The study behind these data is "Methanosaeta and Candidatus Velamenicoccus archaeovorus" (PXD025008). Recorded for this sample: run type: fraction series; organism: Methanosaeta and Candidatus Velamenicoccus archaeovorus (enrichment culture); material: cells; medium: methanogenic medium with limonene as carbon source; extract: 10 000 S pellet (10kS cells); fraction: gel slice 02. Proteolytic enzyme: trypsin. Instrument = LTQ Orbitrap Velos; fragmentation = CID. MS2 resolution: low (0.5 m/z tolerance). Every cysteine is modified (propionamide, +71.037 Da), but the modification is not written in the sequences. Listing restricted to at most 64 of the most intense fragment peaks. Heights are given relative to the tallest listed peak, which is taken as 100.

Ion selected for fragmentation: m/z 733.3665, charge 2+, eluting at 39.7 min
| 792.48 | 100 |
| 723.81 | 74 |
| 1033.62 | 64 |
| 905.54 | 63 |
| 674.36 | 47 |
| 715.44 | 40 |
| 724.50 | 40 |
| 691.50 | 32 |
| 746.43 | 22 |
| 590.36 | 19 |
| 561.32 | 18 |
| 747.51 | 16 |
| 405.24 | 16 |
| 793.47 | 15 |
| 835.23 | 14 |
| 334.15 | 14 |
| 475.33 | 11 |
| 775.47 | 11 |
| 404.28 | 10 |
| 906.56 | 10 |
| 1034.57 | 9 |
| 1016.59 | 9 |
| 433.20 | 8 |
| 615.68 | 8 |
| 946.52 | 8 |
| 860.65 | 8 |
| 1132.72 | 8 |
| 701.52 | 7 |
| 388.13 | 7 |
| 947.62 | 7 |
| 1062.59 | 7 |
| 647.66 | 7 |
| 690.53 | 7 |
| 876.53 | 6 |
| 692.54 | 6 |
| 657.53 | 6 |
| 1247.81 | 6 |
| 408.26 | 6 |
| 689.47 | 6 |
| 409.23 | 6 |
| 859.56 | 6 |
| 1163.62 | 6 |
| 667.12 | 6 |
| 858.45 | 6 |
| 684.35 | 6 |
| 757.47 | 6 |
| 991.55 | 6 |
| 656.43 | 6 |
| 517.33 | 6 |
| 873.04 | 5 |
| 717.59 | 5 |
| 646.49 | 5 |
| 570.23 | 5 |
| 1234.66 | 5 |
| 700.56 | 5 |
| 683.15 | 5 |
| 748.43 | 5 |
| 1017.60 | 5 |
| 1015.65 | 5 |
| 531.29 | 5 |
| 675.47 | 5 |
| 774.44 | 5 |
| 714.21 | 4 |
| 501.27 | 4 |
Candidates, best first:
1) FADVQITTDATAGR - very strong
PTMs: none
Chemical formula: C62H100N18O23
Monoisotopic mass: 1464.7209 Da
Mass error: -1.7 ppm
Share of listed intensity explained: 67%
Observed mass: 1464.718 Da
Matched peaks:
b3 334.15
y4 404.28
a4 405.24
b4 433.20
y5 475.33
y10++ 517.33
b5 561.32
y6 590.36
a6 646.49
b6-H2O 656.43
b6-NH3 657.53
b6 674.36
b6 isotope 675.47
y7 691.50
y7 isotope 692.54
p-H2O++ 724.50
b7-H2O 757.47
y8-H2O 774.44
b7 775.47
y8 792.48
y8 isotope 793.47
b8-H2O 858.45
b8-NH3 859.56
b8 876.53
y9 905.54
y9 isotope 906.56
b9 991.55
y10-H2O 1015.65
y10-NH3 1016.59
y10-NH3 isotope 1017.60
y10 1033.62
y10 isotope 1034.57
b10 1062.59
y11 1132.72
b11 1163.62
b12 1234.66
y12 1247.81